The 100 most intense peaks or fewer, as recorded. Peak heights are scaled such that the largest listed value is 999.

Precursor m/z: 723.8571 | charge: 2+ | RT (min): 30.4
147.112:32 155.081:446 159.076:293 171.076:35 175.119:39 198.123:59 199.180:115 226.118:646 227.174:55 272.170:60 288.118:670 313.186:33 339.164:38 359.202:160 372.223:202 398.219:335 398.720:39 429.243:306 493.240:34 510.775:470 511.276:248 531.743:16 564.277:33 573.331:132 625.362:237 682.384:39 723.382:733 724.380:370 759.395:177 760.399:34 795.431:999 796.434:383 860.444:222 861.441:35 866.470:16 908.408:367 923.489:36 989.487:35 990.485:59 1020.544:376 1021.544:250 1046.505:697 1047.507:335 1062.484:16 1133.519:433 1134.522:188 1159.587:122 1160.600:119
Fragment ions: {"159.076": "b2", "175.119": "y1", "272.170": "y2", "288.118": "b3", "359.202": "y3", "573.331": "y5", "759.395": "y7", "760.399": "y7 iso1", "860.444": "y8", "861.441": "y8 iso1", "989.487": "y9", "1046.505": "y10", "1047.507": "y10 iso1", "1159.587": "y11", "1160.600": "y11 iso1"}
Best candidate: SAQ[+0.9840]IGQ[+0.9840]TGETISPR
Certainty: secure, 99%
Alternative assignments: -
Elemental formula: C59H99N17O25 | Theoretical neutral mass: 1445.6998 Da | Error: -0.1 ppm | Explained intensity: 29% | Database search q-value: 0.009 | Precursor neutral mass: 1445.700 Da | Residues whose order the peaks leave open: S1-A2, G8-E9, T10-I11

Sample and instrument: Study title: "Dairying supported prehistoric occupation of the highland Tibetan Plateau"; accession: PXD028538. Sample details: extract: SP3 protein extraction, tryptic peptides. Proteins were subjected to digestion with trypsin. Run on Q Exactive.